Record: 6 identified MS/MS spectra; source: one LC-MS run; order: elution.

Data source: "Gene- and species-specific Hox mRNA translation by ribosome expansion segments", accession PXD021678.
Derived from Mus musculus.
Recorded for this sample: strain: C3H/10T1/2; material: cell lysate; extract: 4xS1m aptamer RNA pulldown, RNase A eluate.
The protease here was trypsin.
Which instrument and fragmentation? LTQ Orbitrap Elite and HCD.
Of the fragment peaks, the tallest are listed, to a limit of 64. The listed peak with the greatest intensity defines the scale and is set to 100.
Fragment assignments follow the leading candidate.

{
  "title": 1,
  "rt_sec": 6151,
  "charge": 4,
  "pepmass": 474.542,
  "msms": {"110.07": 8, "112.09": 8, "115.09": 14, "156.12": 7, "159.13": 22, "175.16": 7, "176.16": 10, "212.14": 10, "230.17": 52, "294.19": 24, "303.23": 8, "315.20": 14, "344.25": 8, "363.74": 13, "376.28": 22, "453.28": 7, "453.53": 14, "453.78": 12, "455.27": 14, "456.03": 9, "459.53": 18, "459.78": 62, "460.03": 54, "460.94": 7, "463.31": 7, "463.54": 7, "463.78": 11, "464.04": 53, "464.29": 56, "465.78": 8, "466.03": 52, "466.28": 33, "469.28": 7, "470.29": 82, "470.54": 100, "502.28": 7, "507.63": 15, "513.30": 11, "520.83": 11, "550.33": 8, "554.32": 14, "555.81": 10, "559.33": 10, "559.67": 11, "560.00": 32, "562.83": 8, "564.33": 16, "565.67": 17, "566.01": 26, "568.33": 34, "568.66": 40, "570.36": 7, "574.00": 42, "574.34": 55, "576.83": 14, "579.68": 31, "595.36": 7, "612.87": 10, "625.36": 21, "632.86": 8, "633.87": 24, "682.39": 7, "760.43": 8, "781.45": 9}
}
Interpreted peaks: 470.54 is p-NH3 4+ 13C, 470.29 is p-NH3 4+, 230.17 is whole tag, 633.87 is b9 2+, 376.28 is y1, 576.83 is b8-NH3 2+, 315.20 is b3 2+, 363.74 is y4 2+, 520.83 is y7 2+, 112.09 is immonium R-NH3, 760.43 is b11 2+
Leading candidate: [TMT6plex]-RSRPETGRPRPK[TMT6plex]
Est. probability: 0.90

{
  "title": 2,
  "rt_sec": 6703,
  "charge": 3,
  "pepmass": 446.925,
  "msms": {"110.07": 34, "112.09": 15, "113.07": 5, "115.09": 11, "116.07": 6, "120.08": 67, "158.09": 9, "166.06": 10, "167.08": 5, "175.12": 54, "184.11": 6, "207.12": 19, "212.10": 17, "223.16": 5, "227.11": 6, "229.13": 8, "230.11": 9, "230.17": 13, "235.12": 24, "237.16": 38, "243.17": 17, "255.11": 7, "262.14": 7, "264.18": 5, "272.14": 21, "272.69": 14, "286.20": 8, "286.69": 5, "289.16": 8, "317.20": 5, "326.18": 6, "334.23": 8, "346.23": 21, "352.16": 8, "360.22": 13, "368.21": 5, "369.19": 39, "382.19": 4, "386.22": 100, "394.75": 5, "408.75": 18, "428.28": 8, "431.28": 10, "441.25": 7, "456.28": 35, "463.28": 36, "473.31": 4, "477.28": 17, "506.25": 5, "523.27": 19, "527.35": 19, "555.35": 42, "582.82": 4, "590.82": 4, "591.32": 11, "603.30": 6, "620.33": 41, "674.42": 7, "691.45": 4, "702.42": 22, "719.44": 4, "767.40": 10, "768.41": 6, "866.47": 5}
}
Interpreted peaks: 386.22 is y3, 120.08 is immonium F, 175.12 is y1, 555.35 is b3-NH3, 620.33 is y5, 369.19 is y3-NH3, 237.16 is b2 2+, 456.28 is b2-NH3, 110.07 is immonium H, 235.12 is int. PH, 702.42 is b4-NH3, 272.14 is y2-NH3, 523.27 is y4, 207.12 is int. PH-CO, 408.75 is b5 2+, 212.10 is int. PN, 477.28 is b6 2+, 112.09 is immonium R-NH3, 230.17 is whole tag, 360.22 is b4 2+, 767.40 is y6, 158.09 is y1-NH3, 289.16 is y2, 441.25 is p-NH3 3+, 262.14 is y4 2+, 184.11 is int. PN-CO, 603.30 is y5-NH3, 317.20 is b1, 506.25 is y4-NH3, 866.47 is y7, 368.21 is y3-H2O, 286.69 is b3 2+, 719.44 is b4, 691.45 is a4, 473.31 is b2, 382.19 is int. FPH
Leading candidate: [TMT6plex]-SRVFPHPNR
Est. probability: 0.99

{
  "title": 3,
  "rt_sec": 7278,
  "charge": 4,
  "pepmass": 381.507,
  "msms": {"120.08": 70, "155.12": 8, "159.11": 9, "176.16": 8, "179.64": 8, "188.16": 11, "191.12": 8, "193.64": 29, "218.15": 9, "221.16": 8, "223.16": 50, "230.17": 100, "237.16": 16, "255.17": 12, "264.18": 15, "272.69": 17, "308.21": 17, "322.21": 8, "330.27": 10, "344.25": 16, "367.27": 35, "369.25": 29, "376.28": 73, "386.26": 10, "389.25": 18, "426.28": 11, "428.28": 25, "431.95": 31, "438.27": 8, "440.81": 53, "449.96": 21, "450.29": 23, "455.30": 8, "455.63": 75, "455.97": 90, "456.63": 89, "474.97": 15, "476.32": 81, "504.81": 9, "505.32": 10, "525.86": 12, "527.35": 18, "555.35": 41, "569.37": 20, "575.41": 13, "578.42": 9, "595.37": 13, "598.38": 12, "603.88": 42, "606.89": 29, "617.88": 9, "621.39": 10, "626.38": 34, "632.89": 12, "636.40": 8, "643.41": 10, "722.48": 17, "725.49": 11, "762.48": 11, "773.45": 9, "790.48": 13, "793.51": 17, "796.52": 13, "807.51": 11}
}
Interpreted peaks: 230.17 is whole tag, 476.32 is y4 2+, 376.28 is y1, 120.08 is immonium F, 440.81 is y3 2+, 555.35 is b3-NH3, 367.27 is y2 2+, 626.38 is b4-NH3, 193.64 is b1 2+, 569.37 is y6 2+, 237.16 is b2 2+, 790.48 is b5, 525.86 is y5 2+, 762.48 is a5, 643.41 is b4, 773.45 is b5-NH3, 455.30 is b2-H2O, 322.21 is b4 2+
Leading candidate: [TMT6plex]-RSVAFK[TMT6plex]K[TMT6plex]
Est. probability: 0.99

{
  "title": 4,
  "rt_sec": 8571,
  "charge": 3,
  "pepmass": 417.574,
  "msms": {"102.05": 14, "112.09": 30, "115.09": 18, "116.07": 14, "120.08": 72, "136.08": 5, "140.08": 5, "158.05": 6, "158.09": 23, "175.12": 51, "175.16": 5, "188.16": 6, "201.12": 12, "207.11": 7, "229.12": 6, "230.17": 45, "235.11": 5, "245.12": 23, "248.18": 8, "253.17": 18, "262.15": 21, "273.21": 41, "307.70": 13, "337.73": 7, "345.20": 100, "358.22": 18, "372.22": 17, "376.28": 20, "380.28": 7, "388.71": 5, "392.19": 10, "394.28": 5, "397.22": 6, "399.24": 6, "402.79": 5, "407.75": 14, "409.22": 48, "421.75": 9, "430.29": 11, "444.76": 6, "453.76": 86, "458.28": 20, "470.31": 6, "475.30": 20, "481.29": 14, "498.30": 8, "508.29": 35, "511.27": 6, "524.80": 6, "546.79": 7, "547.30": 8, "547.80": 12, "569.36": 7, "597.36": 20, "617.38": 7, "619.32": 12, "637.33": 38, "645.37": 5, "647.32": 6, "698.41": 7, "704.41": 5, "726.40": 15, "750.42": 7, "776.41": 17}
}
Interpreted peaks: 345.20 is b1, 453.76 is y7 2+, 120.08 is immonium F, 175.12 is y1, 409.22 is y3, 230.17 is whole tag, 637.33 is y5, 508.29 is y4, 112.09 is immonium R-NH3, 245.12 is y2-NH3, 158.09 is y1-NH3, 262.15 is y2, 597.36 is b3-NH3, 458.28 is b2, 776.41 is y6-NH3, 372.22 is b4 2+, 726.40 is b4-NH3, 102.05 is immonium E, 307.70 is b3 2+, 619.32 is y5-H2O, 201.12 is int. EV-CO, 430.29 is a2, 392.19 is y3-NH3, 421.75 is b5 2+, 498.30 is int. LREV, 207.11 is int. FS-CO, 444.76 is y7-H2O 2+, 397.22 is y6 2+, 399.24 is int. LRE, 229.12 is int. EV, 235.11 is int. FS, 388.71 is y6-NH3 2+
Leading candidate: [TMT6plex]-DLREVFSR
Est. probability: 0.99

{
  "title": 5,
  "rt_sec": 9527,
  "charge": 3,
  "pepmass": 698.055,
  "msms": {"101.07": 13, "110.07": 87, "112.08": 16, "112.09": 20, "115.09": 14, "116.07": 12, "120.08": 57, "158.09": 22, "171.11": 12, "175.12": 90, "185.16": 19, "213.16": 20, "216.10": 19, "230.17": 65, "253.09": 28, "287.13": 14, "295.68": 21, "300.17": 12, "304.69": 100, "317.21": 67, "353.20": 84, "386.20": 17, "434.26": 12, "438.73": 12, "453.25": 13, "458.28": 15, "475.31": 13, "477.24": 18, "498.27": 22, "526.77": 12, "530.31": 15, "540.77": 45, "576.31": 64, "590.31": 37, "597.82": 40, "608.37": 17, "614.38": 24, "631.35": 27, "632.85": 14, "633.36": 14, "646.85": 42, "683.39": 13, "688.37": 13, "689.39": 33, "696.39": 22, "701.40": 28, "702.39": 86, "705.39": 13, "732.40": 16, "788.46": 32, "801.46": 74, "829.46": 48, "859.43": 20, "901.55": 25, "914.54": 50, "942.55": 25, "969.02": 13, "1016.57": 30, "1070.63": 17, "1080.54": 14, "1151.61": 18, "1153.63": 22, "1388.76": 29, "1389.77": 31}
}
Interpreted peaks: 175.12 is y1, 702.39 is y7, 801.46 is y8, 230.17 is whole tag, 120.08 is immonium F, 914.54 is y9, 1389.77 is y14 13C, 1388.76 is y14, 631.35 is y6, 158.09 is y1-NH3, 295.68 is b3 2+, 112.09 is immonium R-NH3, 386.20 is int. VATN, 1070.63 is y11, 530.31 is y5, 434.26 is b2, 300.17 is y3-NH3
Leading candidate: [TMT6plex]-GFRNGNFGVLVATNVAAR
Est. probability: 0.90

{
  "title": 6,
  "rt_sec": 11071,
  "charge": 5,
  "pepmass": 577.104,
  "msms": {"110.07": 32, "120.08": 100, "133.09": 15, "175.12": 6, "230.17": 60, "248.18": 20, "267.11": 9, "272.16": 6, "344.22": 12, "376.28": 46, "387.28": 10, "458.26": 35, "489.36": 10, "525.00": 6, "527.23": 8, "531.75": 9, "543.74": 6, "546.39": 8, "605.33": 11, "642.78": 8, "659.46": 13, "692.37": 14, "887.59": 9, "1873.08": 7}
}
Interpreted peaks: 120.08 is immonium F, 230.17 is whole tag, 376.28 is y1, 458.26 is b2, 110.07 is immonium H, 692.37 is b4, 659.46 is y4, 344.22 is b1, 605.33 is b3, 489.36 is y2, 887.59 is y6, 267.11 is int. EH, 546.39 is y3
Leading candidate: [TMT6plex]-NNFSDTGNFGFGIQEHIDLGIK[TMT6plex]
Est. probability: 0.90